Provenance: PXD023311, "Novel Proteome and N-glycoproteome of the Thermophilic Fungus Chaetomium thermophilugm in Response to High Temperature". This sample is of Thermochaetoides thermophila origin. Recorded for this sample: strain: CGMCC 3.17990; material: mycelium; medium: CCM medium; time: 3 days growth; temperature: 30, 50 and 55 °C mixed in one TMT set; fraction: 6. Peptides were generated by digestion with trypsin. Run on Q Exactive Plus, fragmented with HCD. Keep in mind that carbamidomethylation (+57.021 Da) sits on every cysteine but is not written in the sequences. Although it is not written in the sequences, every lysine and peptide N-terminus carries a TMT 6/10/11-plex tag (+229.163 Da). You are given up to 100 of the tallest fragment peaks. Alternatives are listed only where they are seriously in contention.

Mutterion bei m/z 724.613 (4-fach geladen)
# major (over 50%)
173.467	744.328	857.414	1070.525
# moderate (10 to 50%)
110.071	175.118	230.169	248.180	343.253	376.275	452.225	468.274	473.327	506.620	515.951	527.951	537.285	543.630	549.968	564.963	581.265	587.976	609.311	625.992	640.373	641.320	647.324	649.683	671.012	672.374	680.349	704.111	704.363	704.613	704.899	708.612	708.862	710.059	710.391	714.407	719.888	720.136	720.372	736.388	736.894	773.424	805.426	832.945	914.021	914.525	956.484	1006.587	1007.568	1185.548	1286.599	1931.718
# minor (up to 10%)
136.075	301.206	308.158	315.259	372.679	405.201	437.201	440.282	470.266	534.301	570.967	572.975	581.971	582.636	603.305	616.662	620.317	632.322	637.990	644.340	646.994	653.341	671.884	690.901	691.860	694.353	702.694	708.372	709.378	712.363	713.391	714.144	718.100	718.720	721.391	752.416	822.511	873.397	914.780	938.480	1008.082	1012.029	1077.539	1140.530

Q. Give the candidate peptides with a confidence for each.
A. THM[Oxidation]EELKEHTN[Deamidated]NVLYENYR - 90% / THM[Oxidation]EELKEHTNN[Deamidated]VLYENYR - 5%
The peaks do not settle the modification site.

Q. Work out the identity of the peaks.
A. y5 at 744.328 | y6 at 857.414 | y8 at 1070.525 | b12+++ at 647.324 | parent-CH4SO++++ isotope at 708.862 | intact tag at 230.169 | y9 at 1185.548 | parent-CH4SO++++ at 708.612 | y7 at 956.484 | y4 at 581.265 | imm. H at 110.071 | b8++ at 736.894 | b9++ at 805.426 | b2 at 468.274 | b11+++ at 609.311 | b9+++ at 537.285 | y10 at 1286.599 | b7++ at 672.374 | y1 at 175.118 | b13+++ at 680.349 | y3 at 452.225 | a2 at 440.282 | imm. Y at 136.075 | b5++ at 437.201 | b10+++ at 570.967 | y14++ at 1012.029 | b4++ at 372.679 | y7-H2O at 938.480 | b3++ at 308.158 | b5 at 873.397

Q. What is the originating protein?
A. Septin-like protein (CTHT_0032480, G0S572, Chaetomium thermophilum), residues 454 to 472.

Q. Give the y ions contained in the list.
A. y1, y3, y4, y5, y6, y7, y8, y9, y10 and y14.

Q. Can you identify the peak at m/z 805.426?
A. You are looking at b9++ at m/z 805.426, which corresponds to the first 9 residues (THMEELKEH), charge 2+.